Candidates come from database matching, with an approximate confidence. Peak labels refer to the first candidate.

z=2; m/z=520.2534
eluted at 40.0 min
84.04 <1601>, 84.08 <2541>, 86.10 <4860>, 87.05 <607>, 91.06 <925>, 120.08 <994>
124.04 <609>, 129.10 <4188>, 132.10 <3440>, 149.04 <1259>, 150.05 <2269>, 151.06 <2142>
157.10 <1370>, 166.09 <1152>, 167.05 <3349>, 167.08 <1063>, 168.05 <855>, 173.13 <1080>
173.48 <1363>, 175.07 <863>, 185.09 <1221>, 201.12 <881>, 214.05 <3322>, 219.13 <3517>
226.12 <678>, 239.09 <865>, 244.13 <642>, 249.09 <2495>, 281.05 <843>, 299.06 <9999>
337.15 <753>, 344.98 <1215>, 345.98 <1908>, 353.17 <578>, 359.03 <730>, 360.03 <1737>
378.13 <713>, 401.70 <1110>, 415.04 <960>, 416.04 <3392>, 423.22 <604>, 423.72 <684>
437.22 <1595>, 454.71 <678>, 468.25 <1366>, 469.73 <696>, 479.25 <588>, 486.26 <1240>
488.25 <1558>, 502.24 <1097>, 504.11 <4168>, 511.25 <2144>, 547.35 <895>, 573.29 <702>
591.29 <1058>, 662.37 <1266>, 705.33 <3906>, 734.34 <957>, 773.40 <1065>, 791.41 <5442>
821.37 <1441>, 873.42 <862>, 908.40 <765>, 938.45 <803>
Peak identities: [(132.10, "y1"), (219.13, "y2"), (547.35, "y5"), (662.37, "y6"), (791.41, "y7"), (938.45, "y8"), (469.73, "y8²⁺"), (249.09, "b2"), (378.13, "b3"), (734.34, "b6"), (821.37, "b7"), (908.40, "b8"), (454.71, "b8²⁺"), (201.12, "y2-H2O"), (773.40, "y7-H2O"), (185.09, "b2-CH4SO"), (488.25, "p-CH4SO²⁺"), (511.25, "p-H2O²⁺"), (486.26, "internal EDKL"), (84.04, "immonium E-H2O"), (84.08, "immonium K-NH3"), (86.10, "immonium L/I")]
Top candidate: TM[Oxidation]EDKLSSL
How sure: 99%
PTMs: oxidation on M2; Chemical formula: C42H74N10O18S; Calculated monoisotopic mass: 1038.4903 Da; Cleavages seen: 7 of 8; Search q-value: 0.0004; Species: Homo sapiens

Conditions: The sample was obtained from Homo sapiens. Prep note: protease digestion skipped. Tandem mass spectra were obtained on Orbitrap Fusion by means of HCD fragmentation.